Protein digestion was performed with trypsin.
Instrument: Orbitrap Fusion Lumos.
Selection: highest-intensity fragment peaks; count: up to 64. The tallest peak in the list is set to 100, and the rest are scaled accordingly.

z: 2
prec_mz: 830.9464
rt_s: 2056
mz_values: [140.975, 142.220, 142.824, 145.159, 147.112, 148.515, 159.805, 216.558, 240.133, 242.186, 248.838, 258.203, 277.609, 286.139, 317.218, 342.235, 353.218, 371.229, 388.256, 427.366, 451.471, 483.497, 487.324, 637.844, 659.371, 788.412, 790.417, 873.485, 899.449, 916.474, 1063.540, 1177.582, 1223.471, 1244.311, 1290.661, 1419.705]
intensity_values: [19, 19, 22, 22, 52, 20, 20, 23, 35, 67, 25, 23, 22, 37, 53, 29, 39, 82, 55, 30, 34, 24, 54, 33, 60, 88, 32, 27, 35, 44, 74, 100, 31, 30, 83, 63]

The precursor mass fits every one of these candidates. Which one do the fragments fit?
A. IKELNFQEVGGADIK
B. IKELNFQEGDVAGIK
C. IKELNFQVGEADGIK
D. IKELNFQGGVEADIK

B, namely IKELNFQEGDVAGIK.

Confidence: 99%
Ion assignments: [(147.112, "y(1)"), (242.186, "b(2)"), (286.139, "internal DVA"), (317.218, "y(3)"), (353.218, "b(3)-H2O"), (371.229, "b(3)"), (388.256, "y(4)"), (487.324, "y(5)"), (659.371, "y(7)"), (788.412, "y(8)"), (873.485, "b(7)"), (899.449, "y(9)-NH3"), (916.474, "y(9)"), (1063.540, "y(10)"), (1177.582, "y(11)"), (1290.661, "y(12)"), (1419.705, "y(13)")]